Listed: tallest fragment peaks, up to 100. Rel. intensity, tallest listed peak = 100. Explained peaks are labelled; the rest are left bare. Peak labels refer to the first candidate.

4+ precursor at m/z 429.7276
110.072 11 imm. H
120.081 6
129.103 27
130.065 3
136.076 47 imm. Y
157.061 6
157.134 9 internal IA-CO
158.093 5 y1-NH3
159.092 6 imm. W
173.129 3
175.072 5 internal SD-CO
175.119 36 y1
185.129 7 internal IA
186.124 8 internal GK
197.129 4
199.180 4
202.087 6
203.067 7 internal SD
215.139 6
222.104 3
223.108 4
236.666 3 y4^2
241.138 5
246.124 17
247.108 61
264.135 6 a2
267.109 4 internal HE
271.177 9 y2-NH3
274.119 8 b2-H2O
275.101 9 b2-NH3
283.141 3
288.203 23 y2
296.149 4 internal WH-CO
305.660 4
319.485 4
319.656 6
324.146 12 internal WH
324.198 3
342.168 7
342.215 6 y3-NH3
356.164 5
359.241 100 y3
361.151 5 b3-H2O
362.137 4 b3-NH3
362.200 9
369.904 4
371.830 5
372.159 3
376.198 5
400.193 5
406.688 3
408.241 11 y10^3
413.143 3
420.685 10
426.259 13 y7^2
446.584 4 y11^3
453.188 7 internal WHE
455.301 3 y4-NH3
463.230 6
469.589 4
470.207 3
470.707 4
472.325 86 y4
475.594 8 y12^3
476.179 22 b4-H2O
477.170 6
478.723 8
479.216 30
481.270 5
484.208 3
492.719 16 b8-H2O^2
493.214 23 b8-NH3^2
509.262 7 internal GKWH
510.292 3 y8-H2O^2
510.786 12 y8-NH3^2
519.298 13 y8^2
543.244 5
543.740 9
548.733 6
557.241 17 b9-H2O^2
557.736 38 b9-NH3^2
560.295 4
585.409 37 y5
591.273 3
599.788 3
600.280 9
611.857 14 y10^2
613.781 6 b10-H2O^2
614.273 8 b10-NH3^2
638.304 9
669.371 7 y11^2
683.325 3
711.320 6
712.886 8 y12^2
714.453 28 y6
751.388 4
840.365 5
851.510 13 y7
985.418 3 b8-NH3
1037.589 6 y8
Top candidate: QYSDGKWHEIIAIR
Estimated confidence: near certain
Modified residues: none
Chemical formula: C78H118N22O22
Theoretical neutral mass: 1714.8791 Da
Error: +1.3 ppm

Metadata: Recorded for this sample: run type: standard. Fragment ions were generated by HCD. The sample consists of synthetic peptides.